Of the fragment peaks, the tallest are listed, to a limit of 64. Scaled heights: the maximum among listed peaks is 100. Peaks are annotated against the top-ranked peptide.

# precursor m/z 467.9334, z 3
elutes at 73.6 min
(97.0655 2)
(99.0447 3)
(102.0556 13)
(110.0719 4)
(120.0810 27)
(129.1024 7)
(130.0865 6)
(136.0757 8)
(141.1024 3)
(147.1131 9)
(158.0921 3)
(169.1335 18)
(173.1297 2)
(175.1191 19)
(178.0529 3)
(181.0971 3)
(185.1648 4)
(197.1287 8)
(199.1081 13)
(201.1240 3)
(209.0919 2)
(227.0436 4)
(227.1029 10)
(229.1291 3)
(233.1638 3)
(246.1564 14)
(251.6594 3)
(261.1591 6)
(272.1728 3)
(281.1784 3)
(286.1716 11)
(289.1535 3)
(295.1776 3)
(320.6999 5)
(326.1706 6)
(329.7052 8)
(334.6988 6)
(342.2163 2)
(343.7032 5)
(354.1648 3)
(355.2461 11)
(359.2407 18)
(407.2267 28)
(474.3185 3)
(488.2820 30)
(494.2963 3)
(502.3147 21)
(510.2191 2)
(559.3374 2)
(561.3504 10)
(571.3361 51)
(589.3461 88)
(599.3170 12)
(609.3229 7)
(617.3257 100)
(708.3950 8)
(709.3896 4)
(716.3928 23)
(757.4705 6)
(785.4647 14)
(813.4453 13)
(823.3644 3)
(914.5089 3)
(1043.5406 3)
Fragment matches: 102.0556 is imm E, 120.0810 is b2-NH3++, 158.0921 is y1-NH3, 169.1335 is int(PV-CO), 175.1191 is y1, 197.1287 is int(PV), 229.1291 is y2-NH3, 246.1564 is y2, 251.6594 is b4++, 286.1716 is b5-H2O++, 295.1776 is b5++, 326.1706 is int(PVE), 334.6988 is b6-H2O++, 342.2163 is y3-NH3, 343.7032 is b6++, 355.2461 is b3, 359.2407 is y3, 407.2267 is y7++, 474.3185 is a4, 488.2820 is y4, 502.3147 is b4, 561.3504 is a5, 571.3361 is b5-H2O, 589.3461 is b5, 599.3170 is y5-H2O, 617.3257 is y5, 716.3928 is y6, 757.4705 is a7, 785.4647 is b7, 813.4453 is y7, 914.5089 is b8
Best match: RVVFSPVEELAR
Reliability: 0.99
Close rivals: none close
Modifications: none
Explained intensity: 79%
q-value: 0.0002
Protein match: ATP-dependent 6-phosphofructokinase (WBGene00108378, A0A2A6D165)
Position in protein: 808-819
Neutral mass: 1400.778 Da
Stretches of unproven order: R1-V3

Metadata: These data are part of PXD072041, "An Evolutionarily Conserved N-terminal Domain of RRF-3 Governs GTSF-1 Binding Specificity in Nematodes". Organisms in this study: Caenorhabditis briggsae and Pristionchus pacificus. Experimental condition: material: whole animals (gravid adults); genotype: wild type; treatment: IgG control (rabbit IgG); time: adult; extract: immunoprecipitation. Proteins were subjected to digestion with trypsin. Instrument: Q Exactive Plus; fragmentation: HCD.